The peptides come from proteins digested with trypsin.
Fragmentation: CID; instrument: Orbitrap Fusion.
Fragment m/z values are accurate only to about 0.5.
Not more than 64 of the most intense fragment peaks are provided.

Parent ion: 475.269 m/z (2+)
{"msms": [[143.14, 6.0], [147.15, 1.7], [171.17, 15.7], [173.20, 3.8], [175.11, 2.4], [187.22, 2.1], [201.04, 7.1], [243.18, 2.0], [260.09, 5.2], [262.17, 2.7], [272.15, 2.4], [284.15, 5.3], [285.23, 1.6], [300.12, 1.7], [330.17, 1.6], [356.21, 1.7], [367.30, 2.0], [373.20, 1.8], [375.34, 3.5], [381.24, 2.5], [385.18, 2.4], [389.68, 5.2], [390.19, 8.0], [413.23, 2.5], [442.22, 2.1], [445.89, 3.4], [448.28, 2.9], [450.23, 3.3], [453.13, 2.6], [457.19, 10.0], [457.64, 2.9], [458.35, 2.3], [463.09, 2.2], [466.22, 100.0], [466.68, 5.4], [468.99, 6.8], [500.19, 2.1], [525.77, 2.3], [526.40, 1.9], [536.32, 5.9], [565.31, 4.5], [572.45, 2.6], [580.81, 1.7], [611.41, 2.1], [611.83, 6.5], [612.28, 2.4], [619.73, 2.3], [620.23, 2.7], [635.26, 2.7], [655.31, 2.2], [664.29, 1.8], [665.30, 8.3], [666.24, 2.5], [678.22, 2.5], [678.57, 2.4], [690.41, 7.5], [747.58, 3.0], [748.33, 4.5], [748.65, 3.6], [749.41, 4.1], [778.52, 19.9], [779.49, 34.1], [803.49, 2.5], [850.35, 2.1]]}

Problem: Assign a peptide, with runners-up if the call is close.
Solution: VATLDGFVK
Estimated probability: 99%

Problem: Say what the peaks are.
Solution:
143.14	a2
147.15	y1
171.17	b2
272.15	b3
367.30	b4-H2O
375.34	y3-H2O
385.18	b4
390.19	y7++
450.23	y4
466.22	precursor-H2O++
500.19	b5
565.31	y5
779.49	y7
803.49	b8

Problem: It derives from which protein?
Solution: Uncharacterized protein (AB1Y20_000582, A0AB34K695), residues 577 to 585.

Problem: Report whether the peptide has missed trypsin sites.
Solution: The peptide contains none.

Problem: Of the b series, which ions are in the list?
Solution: b2, b3, b4, b5 and b8.

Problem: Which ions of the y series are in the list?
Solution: y1, y4, y5 and y7.